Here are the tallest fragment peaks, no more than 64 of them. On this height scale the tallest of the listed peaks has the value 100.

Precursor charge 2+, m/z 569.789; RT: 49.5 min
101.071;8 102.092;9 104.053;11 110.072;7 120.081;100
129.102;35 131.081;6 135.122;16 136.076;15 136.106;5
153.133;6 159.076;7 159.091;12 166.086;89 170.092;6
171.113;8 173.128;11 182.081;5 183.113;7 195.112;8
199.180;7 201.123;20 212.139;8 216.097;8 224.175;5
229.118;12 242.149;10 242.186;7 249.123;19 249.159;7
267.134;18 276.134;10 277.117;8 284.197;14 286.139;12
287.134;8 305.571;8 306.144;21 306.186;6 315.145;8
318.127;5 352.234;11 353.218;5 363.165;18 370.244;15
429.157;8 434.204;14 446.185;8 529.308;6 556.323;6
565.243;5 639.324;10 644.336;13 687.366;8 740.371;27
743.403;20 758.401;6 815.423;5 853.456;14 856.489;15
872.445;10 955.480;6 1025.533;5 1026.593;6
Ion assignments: 166.086: y1; 267.134: y2; 242.186: b2; 370.244: b3; 556.323: b4; 687.366: b5; 758.401: b6; 815.423: b7; 872.445: b8; 249.123: y2-H2O; 306.144: y3-H2O; 363.165: y4-H2O; 434.204: y5-H2O; 565.243: y6-H2O; 224.175: b2-H2O; 352.234: b3-H2O; 353.218: b3-NH3; 955.480: b9-H2O; 131.081: GT-CO internal; 159.076: GT internal; 216.097: GGT internal; 242.149: LQ internal; 287.134: AGGT internal; 315.145: QW internal; 318.127: WM internal; 446.185: QWM internal; 101.071: Imm-Q; 104.053: Imm-M; 120.081: Imm-F; 159.091: Imm-W
Possible peptides: {"KLQWMAGGTF": "very high, 99%"}
Molecular formula: C53H79N13O13S | Backbone bonds with an ion: 8 of 9 | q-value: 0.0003 | Taxon: Mus musculus | Neutral mass: 1137.563 Da

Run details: The sample was sourced from Mus musculus. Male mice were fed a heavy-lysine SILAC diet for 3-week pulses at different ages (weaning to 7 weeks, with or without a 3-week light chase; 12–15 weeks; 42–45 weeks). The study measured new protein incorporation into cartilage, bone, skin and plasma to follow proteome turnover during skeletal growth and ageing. The sample: treatment: pulsed SILAC heavy lysine diet. Proteins were proteolysed with trypsin. The fragments were produced by HCD.